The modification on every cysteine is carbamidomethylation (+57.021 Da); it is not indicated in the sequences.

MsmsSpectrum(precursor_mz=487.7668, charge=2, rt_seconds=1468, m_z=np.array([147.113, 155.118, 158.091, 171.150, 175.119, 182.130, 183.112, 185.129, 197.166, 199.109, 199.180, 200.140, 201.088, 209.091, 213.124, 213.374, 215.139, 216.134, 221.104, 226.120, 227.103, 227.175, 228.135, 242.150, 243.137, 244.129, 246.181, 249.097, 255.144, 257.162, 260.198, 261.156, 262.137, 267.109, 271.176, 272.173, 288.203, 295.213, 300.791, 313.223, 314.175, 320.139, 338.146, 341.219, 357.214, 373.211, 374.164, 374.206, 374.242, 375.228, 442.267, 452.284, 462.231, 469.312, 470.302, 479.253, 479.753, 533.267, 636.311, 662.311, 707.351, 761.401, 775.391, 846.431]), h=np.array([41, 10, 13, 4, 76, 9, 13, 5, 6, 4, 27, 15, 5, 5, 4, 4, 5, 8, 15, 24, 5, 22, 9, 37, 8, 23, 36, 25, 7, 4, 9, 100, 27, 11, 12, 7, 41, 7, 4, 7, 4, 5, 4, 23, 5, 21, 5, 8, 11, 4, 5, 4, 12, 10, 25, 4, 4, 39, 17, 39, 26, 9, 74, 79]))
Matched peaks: [(175.119, "y1 +R"), (462.231, "y4 +ASE"), (533.267, "y5 +A"), (662.311, "y6 +E"), (775.391, "y7 +L"), (846.431, "y8 +A"), (200.140, "b2 +KA"), (313.223, "b3 +L"), (442.267, "b4 +E"), (158.091, "y1-NH3"), (374.164, "y3-NH3"), (182.130, "b2-H2O"), (183.112, "b2-NH3"), (295.213, "b3-H2O"), (213.124, "b4-NH3++"), (479.253, "parent-NH3++"), (479.753, "parent-NH3++ isotope")]
ID: KALEAASER (0.99)
Modifications: none
Molecular formula: C40H71N13O15
Explained intensity: 36%
Backbone bonds with an ion: 6 of 8
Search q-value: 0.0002
Protein match: Beta-ureidopropionase (Upb1, Q03248)
Protein positions: 42-50
Organism: Rattus norvegicus
Measured neutral mass: 973.519 Da
Residues the ladder does not order: A6-E8

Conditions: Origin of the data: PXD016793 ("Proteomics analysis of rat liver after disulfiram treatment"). Sample origin: Rattus norvegicus. The sample: strain: Sprague-Dawley; material: liver; treatment: none (standard diet alone); dose: 0 mg/kg body weight; medium: standard diet; time: 12 weeks. Protease used: trypsin. MS/MS on Q Exactive, fragmentation by HCD.